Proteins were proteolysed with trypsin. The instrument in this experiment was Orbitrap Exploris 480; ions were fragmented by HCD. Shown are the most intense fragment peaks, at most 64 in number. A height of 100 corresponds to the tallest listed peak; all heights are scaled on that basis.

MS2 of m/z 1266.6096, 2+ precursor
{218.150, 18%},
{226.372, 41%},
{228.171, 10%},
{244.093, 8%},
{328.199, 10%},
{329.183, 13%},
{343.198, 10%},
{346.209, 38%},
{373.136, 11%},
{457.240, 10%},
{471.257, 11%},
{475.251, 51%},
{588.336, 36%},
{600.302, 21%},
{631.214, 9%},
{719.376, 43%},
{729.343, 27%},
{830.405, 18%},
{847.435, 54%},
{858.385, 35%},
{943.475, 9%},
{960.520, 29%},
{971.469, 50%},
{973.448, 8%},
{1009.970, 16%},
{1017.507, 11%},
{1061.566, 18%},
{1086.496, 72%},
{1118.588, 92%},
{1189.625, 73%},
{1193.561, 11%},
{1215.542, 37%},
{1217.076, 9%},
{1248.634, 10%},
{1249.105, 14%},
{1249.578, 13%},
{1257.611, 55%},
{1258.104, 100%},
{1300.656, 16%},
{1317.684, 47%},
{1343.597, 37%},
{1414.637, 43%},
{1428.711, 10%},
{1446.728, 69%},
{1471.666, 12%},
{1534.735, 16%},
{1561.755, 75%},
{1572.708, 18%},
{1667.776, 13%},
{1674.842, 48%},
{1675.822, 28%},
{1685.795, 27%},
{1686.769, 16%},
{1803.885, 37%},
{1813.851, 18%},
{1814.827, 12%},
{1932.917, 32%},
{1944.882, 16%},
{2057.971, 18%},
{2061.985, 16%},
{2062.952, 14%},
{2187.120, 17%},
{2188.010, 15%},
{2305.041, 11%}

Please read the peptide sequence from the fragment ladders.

The precursor appears at m/z 1266.6096 with charge 2+; its neutral mass is 2531.205 Da.

Starting from water plus a proton (19.018), the y series reads from the C-terminus:
y2 218.150: +199.132 = a gap that may be A + K (this step gives no order)
y3 346.209: +128.059 = Q
y4 475.251: +129.042 = E
y5 588.336: +113.085 = L/I
y6 719.376: +131.040 = M
y7 847.435: +128.059 = Q
y8 960.520: +113.085 = L/I
y9 1061.566: +101.046 = T
y10 1118.588: +57.022 = G
y11 1189.625: +71.037 = A
y12 1317.684: +128.059 = Q
y13 1446.728: +129.044 = E
y14 1561.755: +115.027 = D
y15 1674.842: +113.087 = L/I
y16 1803.885: +129.043 = E
y17 1932.917: +129.032 = E
y? 2305.041: +372.124 = an unresolved gap
From: last y ion; to: whole peptide (MH+); difference: 227.17 = a gap that may be K + V (this step gives no order)

Take a proton (1.007) as the start and read the b series from the N-terminus:
b2 228.171: +227.164 = a gap that may be K + V (this step gives no order)
b3 343.198: +115.027 = D
b4 471.257: +128.059 = Q
b5 600.302: +129.045 = E
b6 729.343: +129.041 = E
b7 858.385: +129.042 = E
b8 971.469: +113.084 = L/I
b9 1086.496: +115.027 = D
b10 1215.542: +129.046 = E
b11 1343.597: +128.055 = Q
b12 1414.637: +71.040 = A
b13 1471.666: +57.029 = G
b14 1572.708: +101.042 = T
b15 1685.795: +113.087 = L/I
b16 1813.851: +128.056 = Q
b17 1944.882: +131.031 = M
b18 2057.971: +113.089 = L/I

Together the steps give <gap 227.164>DQEEELDEQAGTLQMLEQ<gap 199.132>, with each open stretch written as its mass. Mass does not tell L from I, so L stands for either.

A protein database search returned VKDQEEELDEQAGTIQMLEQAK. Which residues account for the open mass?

- VK: calculated 227.163, observed 227.164
- AK: calculated 199.132, observed 199.132
Whole peptide: calculated 2531.206 Da, measured 2531.205.

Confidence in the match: 99%
Peak assignments: 218.150 is y2; 228.171 is b2; 244.093 is DQ internal; 328.199 is y3-H2O; 329.183 is y3-NH3; 343.198 is b3; 346.209 is y3; 373.136 is DQE internal; 457.240 is y4-H2O; 471.257 is b4; 475.251 is y4; 588.336 is y5; 600.302 is b5; 719.376 is y6; 729.343 is b6; 830.405 is y7-NH3; 847.435 is y7; 858.385 is b7; 943.475 is a8; 960.520 is y8; 971.469 is b8; 1061.566 is y9; 1086.496 is b9; 1118.588 is y10; 1189.625 is y11; 1193.561 is b21++; 1215.542 is b10; 1217.076 is y21++; 1257.611 is precursor-H2O++; 1258.104 is precursor-NH3++; 1300.656 is y12-NH3; 1317.684 is y12; 1343.597 is b11; 1414.637 is b12; 1428.711 is y13-H2O; 1446.728 is y13; 1471.666 is b13; 1561.755 is y14; 1572.708 is b14; 1667.776 is b15-H2O; 1674.842 is y15; 1685.795 is b15; 1803.885 is y16; 1813.851 is b16; 1932.917 is y17; 1944.882 is b17; 2057.971 is b18; 2061.985 is y18; 2305.041 is y20